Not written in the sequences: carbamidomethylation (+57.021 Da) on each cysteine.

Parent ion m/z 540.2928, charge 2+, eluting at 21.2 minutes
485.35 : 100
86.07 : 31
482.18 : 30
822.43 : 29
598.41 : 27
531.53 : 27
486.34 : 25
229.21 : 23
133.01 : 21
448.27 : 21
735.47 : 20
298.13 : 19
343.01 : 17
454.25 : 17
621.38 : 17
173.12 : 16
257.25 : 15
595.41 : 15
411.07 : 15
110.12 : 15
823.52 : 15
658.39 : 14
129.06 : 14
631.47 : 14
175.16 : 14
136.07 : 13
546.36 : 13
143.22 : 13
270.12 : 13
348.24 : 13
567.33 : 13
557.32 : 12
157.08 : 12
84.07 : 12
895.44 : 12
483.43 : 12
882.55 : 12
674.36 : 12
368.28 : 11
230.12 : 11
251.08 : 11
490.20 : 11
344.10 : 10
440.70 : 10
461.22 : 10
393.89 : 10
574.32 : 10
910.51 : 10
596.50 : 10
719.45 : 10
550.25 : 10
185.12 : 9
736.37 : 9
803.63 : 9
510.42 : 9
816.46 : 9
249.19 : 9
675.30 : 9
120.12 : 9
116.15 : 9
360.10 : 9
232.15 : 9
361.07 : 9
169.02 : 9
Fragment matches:
* 175.16 = y1 +R
* 232.15 = y2 +G
* 485.35 = y5 +PVG
* 598.41 = y6 +I
* 735.47 = y7 +H
* 368.28 = y7(2+)
* 895.44 = y8 +C
* 448.27 = y8(2+)
* 185.12 = b2 +AL
* 482.18 = b4 +CH
* 595.41 = b5 +I
* 674.36 = b6-18
* 454.25 = a4
* 157.08 = a2 or y1-18
* 531.53 = parent-18(2+)
* 86.07 = immonium L/I
* 110.12 = immonium H
* 486.34 = y5 isotope
* 736.37 = y7 isotope
Candidate: ALCHIPVGGR - 99%
Mods: only the fixed ones; Formula: C46H78N16O12S; Calculated monoisotopic mass: 1078.5706 Da; Error: +0.4 ppm; Intensity explained: 42%; Backbone bonds with an ion: 6 of 9; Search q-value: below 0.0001; Source protein: Histone lysine methyltransferase, SET, putative (TGME49_292170, S8F0I2); Position in protein: 562-571; Observed mass: 1078.571 Da; Residues the ladder does not order: A1-L2, P6-G8

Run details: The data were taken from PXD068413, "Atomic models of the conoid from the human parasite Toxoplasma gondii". Derived from Toxoplasma gondii. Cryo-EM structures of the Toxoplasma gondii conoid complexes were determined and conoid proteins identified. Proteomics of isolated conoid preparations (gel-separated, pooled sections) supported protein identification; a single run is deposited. The proteins were cleaved with trypsin. Spectra from Orbitrap Eclipse. Fragment masses are of low resolution, good to about 0.5 m/z.